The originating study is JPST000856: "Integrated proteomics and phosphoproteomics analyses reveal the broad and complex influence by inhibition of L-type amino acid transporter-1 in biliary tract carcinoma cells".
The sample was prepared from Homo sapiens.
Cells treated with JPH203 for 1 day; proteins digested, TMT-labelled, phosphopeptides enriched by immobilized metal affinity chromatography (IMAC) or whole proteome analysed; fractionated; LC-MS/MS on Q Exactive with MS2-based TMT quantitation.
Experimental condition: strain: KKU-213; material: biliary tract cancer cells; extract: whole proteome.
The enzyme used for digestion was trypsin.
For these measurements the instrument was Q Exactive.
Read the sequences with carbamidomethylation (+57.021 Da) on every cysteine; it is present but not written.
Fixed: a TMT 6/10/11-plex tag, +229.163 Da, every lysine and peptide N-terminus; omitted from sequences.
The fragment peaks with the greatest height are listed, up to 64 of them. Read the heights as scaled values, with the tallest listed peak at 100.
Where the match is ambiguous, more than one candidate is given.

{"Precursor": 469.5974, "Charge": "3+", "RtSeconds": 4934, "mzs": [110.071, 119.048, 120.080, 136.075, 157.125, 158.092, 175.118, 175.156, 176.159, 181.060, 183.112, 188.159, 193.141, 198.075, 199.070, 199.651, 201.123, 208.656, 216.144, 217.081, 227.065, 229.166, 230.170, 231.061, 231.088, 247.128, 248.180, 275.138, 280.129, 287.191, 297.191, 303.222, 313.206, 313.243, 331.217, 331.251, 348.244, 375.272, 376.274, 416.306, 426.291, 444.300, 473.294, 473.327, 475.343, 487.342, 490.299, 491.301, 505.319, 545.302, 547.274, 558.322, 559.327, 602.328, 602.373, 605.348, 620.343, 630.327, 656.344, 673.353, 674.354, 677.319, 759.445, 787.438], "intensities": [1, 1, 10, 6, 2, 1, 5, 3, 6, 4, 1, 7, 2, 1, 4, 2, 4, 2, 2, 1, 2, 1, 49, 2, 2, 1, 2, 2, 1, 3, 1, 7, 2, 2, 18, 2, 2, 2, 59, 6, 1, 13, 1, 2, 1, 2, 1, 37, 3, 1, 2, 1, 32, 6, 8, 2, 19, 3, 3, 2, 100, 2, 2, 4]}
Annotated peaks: 674.354 is b4; 376.274 is y1; 230.170 is tag ion; 491.301 is y2; 559.327 is b3; 620.343 is y3; 331.217 is b1; 444.300 is b2; 303.222 is a1; 602.328 is y3-H2O; 416.306 is a2; 787.438 is b5; 656.344 is b4-H2O; 231.061 is internal DD; 759.445 is a5; 426.291 is b2-H2O; 473.294 is y2-H2O
Sequences that fit:
- TIDDLEDK: 99%
Modified residues: only the fixed ones
Formula: C55[13C]8H105N11[15N]2O22
Calculated mass: 1405.7706 Da
Precursor mass error: -0.2 ppm
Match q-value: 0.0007
Source protein: Isoform 2 of Tropomyosin alpha-3 chain (TPM3, P06753-2)
Location: 216-223
Organism: Homo sapiens
Neutral mass: 1405.770 Da